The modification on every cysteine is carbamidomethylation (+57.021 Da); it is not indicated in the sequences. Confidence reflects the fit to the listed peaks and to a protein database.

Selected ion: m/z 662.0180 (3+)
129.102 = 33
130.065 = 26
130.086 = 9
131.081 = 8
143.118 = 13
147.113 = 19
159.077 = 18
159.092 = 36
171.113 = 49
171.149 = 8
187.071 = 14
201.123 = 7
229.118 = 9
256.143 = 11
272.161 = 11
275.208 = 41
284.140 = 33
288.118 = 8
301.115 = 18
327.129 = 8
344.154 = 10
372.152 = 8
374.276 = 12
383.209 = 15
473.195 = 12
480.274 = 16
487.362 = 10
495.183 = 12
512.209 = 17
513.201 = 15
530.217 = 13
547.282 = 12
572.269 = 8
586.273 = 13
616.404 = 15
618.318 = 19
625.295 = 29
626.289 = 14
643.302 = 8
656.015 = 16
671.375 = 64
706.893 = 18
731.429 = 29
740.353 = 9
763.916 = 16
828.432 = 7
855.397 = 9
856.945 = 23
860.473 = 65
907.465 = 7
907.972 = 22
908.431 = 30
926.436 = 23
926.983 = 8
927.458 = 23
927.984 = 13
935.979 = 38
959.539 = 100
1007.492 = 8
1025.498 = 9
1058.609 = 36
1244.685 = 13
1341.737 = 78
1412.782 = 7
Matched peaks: 147.113 (y1 +K); 275.208 (y2 +K); 374.276 (y3 +V); 487.362 (y4 +L); 616.404 (y5 +E); 731.429 (y6 +D); 860.473 (y7 +E); 959.539 (y8 +V); 480.274 (y8++); 1058.609 (y9 +V); 1244.685 (y10 +W); 1341.737 (y11 +P); 671.375 (y11++); 1412.782 (y12 +A); 706.893 (y12++); 763.916 (y13++ +N); 828.432 (y14++ +E); 856.945 (y15++ +G); 907.465 (y16++ +T); 935.979 (y17++ +G); 171.113 (b2 +IG); 272.161 (b3 +T); 572.269 (b6 +GEN); 643.302 (b7 +A); 740.353 (b8 +P); 926.436 (b9 +W); 1025.498 (b10 +V); 129.102 (y1-H2O); 130.086 (y1-NH3); 926.983 (y17-H2O++); 927.458 (y17-NH3++); 625.295 (b7-H2O); 908.431 (b9-H2O); 1007.492 (b10-H2O); 143.118 (a2); 656.015 (precursor-H2O+++); 131.081 (int(GT-CO)); 159.077 (int(GT)); 187.071 (int(GE)); 201.123 (int(VE-CO)); 229.118 (int(VE)); 256.143 (int(PW-CO)); 284.140 (int(PW)); 288.118 (int(TGE)); 301.115 (int(GEN)); 372.152 (int(GENA)); 383.209 (int(PWV)); 159.092 (W immonium)
Ranked matches:
1. IGTGENAPWVVEDELVKK	0.99
Chemical formula: C89H142N22O29; Calculated mass: 1983.0313 Da; Mass error: +0.4 ppm; Share of listed intensity explained: 83%; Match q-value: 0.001; Observed mass: 1983.032 Da

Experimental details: The material is from Xenopus laevis. Sample details: material: egg extract replicating chromatin; fraction: band 04. The digesting enzyme was trypsin. Recorded on Orbitrap Fusion Lumos.